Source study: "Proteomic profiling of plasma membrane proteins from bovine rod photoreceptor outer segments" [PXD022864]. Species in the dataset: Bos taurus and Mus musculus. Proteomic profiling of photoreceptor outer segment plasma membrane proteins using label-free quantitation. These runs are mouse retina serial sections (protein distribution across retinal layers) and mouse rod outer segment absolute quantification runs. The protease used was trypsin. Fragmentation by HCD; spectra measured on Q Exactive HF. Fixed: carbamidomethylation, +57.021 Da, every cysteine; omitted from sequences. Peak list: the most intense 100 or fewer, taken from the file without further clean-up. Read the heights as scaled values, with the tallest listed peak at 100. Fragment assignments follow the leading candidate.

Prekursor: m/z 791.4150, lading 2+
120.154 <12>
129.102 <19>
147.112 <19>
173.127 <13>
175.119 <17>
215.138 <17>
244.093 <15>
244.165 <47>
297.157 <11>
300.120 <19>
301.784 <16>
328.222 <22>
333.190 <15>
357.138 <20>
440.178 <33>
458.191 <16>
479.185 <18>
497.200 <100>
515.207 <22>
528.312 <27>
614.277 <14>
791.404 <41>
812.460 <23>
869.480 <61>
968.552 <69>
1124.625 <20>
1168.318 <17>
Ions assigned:
| m/z | ion |
|---|---|
| 147.112 | y1 |
| 244.165 | y2 |
| 528.312 | y6 |
| 812.460 | y10 |
| 869.480 | y11 |
| 968.552 | y12 |
| 300.120 | b3 |
| 357.138 | b4 |
| 458.191 | b5 |
| 515.207 | b6 |
| 614.277 | b7 |
| 129.102 | y1-H2O |
| 440.178 | b5-H2O |
| 497.200 | b6-H2O |
| 244.093 | internal ADG |
Potential peptides:
#1 [Acetyl]-AADGTGVVGGGAVGGGLPK (very strong, 99%)
Modifications: acetylation on the N-terminus; Molecular formula: C67H112N20O24; Calculated mass: 1580.8158 Da; Neutral mass: 1580.815 Da